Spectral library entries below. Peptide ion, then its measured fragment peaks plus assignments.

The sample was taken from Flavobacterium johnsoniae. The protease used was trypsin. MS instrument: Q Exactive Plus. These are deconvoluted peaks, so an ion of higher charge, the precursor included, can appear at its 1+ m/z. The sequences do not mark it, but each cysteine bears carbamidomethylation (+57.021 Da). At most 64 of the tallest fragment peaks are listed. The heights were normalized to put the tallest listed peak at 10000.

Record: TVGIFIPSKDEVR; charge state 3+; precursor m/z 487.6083
101.07 / 469
110.10 / 111
120.08 / 3196 (imm F)
128.11 / 430
129.10 / 573 (int. VG-CO)
130.09 / 101
136.08 / 365
143.12 / 917 (int. GI-CO)
155.12 / 145
157.10 / 149 (int. VG)
171.11 / 466 (int. GI)
173.13 / 6499 (a2)
175.12 / 399 (y1)
185.16 / 135
201.12 / 1083 (b2)
233.16 / 766 (int. IF-CO)
244.13 / 235 (int. KD)
244.16 / 192
258.14 / 334 (b3)
260.20 / 110
261.16 / 178 (int. IF)
272.12 / 202
273.16 / 596
274.19 / 428 (y2)
288.20 / 134
318.18 / 2815 (int. GIF)
403.23 / 209 (y3)
470.31 / 210
518.26 / 179 (y4)
545.79 / 149 (y9^2)
583.39 / 337
615.36 / 183
733.38 / 446 (y6)
813.41 / 166 (y7-NH3)
830.43 / 10000 (y7)
943.52 / 886 (y8)
1090.58 / 656 (y9)
1260.69 / 1328 (y11)
ID confidence: secure